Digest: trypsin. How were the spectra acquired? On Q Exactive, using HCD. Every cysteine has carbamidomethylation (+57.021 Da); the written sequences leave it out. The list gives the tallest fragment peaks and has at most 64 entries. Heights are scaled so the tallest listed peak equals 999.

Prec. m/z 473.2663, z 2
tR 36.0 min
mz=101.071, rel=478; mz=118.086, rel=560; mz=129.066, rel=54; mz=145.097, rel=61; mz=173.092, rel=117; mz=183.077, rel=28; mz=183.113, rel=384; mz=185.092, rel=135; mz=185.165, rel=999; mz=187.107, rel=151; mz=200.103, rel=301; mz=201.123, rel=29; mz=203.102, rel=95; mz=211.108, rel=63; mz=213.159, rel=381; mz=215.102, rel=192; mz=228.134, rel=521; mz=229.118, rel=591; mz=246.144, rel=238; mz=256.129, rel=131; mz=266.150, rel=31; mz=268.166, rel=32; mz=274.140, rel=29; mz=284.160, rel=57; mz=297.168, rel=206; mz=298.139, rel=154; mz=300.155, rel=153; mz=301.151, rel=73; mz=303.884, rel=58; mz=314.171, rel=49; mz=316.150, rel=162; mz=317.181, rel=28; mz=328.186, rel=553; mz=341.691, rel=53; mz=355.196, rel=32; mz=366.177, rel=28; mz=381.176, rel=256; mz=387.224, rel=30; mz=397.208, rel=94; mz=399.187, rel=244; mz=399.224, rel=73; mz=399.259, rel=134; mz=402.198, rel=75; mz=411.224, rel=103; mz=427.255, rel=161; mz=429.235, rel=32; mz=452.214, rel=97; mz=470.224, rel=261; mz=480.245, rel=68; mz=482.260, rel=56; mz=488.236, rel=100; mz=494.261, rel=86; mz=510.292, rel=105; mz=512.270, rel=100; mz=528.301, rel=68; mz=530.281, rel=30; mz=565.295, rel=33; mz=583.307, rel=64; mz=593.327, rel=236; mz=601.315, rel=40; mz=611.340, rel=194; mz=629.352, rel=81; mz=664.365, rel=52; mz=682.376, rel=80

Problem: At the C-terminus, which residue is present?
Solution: The residue is valine (V).

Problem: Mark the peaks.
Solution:
mz,ion
101.071,imm(Q)
118.086,y1
145.097,internal TA-CO
173.092,internal TA
183.113,internal VT-H2O
185.092,internal TT-H2O
185.165,a2
187.107,internal VD-CO
200.103,internal AQ
201.123,internal VT
203.102,internal TT
213.159,b2
215.102,internal VD
228.134,y2-H2O
229.118,y2-NH3
246.144,y2
256.129,internal TTA-H2O
274.140,internal TTA
298.139,internal DVT-H2O
300.155,y3-NH3
301.151,internal TAQ
314.171,internal VDV
316.150,internal DVT
317.181,y3
328.186,b3
399.259,a4
402.198,internal TTAQ
427.255,b4
510.292,b5-H2O
528.301,b5
601.315,y6-NH3
611.340,b6-H2O
629.352,b6
682.376,b7-H2O

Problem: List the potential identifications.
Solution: LVDVTTAQV
Conf.: 99%